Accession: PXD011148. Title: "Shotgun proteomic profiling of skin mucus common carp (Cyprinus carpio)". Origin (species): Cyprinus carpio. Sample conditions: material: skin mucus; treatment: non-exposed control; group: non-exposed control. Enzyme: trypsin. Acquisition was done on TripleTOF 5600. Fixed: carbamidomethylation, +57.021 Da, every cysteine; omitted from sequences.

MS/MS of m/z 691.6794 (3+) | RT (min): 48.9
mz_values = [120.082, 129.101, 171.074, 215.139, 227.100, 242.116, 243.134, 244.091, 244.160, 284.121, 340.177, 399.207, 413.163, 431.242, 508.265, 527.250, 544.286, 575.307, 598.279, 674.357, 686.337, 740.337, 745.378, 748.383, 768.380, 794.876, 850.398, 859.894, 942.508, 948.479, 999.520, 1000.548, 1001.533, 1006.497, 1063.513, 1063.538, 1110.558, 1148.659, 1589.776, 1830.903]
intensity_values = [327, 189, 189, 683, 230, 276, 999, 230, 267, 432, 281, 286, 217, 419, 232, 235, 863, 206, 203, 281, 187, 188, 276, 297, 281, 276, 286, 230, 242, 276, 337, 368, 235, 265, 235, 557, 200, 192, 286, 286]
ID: LEIEGPEIEGPEGGFKM(+15.99)PK [45%]; or IEIEGPEIEGPEGGFKM(+15.99)PK [45%]
Neutral mass: 2072.016 Da
Interpreted peaks (first sequence): y9 = 1006.497, y10 = 1063.513, y15^2 = 794.876, y17 = 1830.903, b2 = 243.134, b7 = 768.380, y1-H2O = 129.101, y9-CH4SO = 942.508, y10-CH4SO = 999.520, y16-H2O^2 = 850.398, a2 = 215.139, internal EGG = 244.091, internal EGP = 284.121, internal EGPE = 413.163, Imm-F = 120.082